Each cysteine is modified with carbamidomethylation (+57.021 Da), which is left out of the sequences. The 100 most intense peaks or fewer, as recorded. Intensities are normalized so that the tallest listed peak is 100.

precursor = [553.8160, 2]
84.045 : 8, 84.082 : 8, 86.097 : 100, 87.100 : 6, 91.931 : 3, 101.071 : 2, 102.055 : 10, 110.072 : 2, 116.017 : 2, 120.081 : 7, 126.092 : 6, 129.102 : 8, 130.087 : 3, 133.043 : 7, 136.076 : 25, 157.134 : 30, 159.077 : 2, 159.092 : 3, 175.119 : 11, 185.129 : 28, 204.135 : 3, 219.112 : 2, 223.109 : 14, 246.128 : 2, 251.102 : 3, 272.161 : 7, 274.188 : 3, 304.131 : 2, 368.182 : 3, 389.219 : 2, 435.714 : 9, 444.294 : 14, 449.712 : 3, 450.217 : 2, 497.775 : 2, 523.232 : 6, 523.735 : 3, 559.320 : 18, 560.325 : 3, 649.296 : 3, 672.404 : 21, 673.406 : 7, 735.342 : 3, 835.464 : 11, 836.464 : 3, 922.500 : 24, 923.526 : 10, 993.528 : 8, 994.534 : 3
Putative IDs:
1. LASYLERVR (high)
Molecular formula: C49H83N15O14 | Calculated monoisotopic mass: 1105.6244 Da | Matched intensity: 67% | Backbone bonds with an ion: 7 of 8 | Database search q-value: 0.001
Peak identities: 86.097 is immonium L/I; 87.100 is immonium L/I iso1; 136.076 is immonium Y; 157.134 is a2; 175.119 is y1; 185.129 is b2; 251.102 is SY internal; 272.161 is b3; 274.188 is y2; 559.320 is y4; 560.325 is y4 iso1; 672.404 is y5; 673.406 is y5 iso1; 835.464 is y6; 836.464 is y6 iso1; 922.500 is y7; 993.528 is y8; 994.534 is y8 iso1

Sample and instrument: Organism of origin: Mus musculus. Sample details: strain: GAN-KP gastric cancer cells; material: extracellular vesicles from conditioned medium. The enzyme used for digestion was trypsin. The data come from Q Exactive.